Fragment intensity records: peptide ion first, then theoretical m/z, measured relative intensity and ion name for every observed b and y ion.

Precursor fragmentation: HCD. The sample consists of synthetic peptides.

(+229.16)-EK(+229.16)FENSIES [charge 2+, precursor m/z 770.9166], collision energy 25
235.092 (1.0) = y2
359.213 (4.0) = b1
496.794 (10.0) = b4++
553.816 (11.0) = b5++
597.332 (31.0) = b6++
653.874 (56.0) = b7++
716.471 (1.0) = b2
718.395 (100.0) = b8++
992.582 (2.0) = b4
1106.625 (1.0) = b5
1182.620 (2.0) = y8
1193.657 (2.0) = b6
1306.741 (2.0) = b7

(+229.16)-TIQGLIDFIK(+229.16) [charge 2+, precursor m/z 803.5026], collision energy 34
331.218 (66.7) = b1
376.276 (100.0) = y1
444.302 (66.7) = b2
572.361 (66.7) = b3
636.428 (100.0) = y3
742.466 (33.3) = b5
751.455 (33.3) = y4
970.577 (33.3) = b7

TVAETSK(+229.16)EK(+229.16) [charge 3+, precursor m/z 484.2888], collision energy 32
201.123 (17.0) = b2
272.160 (4.0) = b3
376.276 (3.0) = y1
431.792 (4.0) = y3++
475.308 (10.0) = y4++
505.318 (4.0) = y2
525.832 (30.0) = y5++
590.353 (19.0) = y6++
625.871 (100.0) = y7++
675.406 (4.0) = y8++

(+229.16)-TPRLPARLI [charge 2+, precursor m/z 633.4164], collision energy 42
132.102 (7.8) = y1
245.186 (19.5) = y2
331.218 (100.0) = b1
349.232 (5.2) = b4++
397.758 (3.9) = b5++
401.287 (7.8) = y3
433.276 (9.1) = b6++
468.311 (54.5) = y8++
511.327 (84.4) = b7++
567.869 (41.6) = b8++
569.377 (52.0) = y5
584.372 (14.3) = b3
682.461 (27.3) = y6
794.509 (3.9) = b5
838.562 (9.1) = y7
865.546 (16.9) = b6
935.615 (19.5) = y8
1021.647 (3.9) = b7

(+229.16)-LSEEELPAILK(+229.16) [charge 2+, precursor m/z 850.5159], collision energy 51
343.254 (100.0) = b1
376.276 (56.0) = y1
430.286 (62.0) = b2
489.360 (26.0) = y2
559.329 (82.0) = b3
602.444 (7.0) = y3
673.481 (3.0) = y4
688.371 (80.0) = b4
770.534 (5.0) = y5
817.414 (53.0) = b5
930.498 (7.0) = b6
1027.551 (2.0) = b7